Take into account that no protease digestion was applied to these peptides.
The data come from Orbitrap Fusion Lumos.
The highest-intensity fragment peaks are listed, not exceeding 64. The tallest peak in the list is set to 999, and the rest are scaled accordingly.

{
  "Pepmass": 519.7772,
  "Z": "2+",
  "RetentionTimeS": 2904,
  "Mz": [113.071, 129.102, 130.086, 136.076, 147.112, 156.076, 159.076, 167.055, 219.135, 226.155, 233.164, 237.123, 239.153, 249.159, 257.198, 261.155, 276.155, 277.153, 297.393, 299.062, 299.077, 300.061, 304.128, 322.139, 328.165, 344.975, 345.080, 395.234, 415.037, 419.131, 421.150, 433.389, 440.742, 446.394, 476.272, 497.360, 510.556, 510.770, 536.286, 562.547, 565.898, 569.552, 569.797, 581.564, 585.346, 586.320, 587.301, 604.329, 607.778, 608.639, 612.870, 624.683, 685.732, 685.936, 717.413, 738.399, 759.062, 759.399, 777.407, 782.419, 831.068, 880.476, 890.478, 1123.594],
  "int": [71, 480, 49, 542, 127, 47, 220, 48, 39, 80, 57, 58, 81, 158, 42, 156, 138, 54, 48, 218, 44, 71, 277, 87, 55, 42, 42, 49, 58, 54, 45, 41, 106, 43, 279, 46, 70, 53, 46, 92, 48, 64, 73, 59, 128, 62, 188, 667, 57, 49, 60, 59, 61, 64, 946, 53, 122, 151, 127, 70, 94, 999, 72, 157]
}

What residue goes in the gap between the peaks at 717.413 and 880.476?
The match is tyrosine (Y): gap 163.063, residue mass 163.063.

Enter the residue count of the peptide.
9 residues.

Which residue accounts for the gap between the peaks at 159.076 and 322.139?
That is a gap of 163.063, so it matches tyrosine (Y) (residue mass 163.063).

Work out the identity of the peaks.
147.112 (y1) | 276.155 (y2) | 476.272 (y4) | 604.329 (y5) | 717.413 (y6) | 880.476 (y7) | 440.742 (y7++) | 159.076 (b2) | 322.139 (b3) | 129.102 (y1-H2O) | 130.086 (y1-NH3) | 586.320 (y5-H2O) | 587.301 (y5-NH3) | 304.128 (b3-H2O) | 510.770 (parent-H2O++) | 249.159 (internal-YL-CO) | 277.153 (internal-YL) | 136.076 (immonium Y)

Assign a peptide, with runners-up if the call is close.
{"GTYLQSIEK": "confident"}

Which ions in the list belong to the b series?
b2 and b3.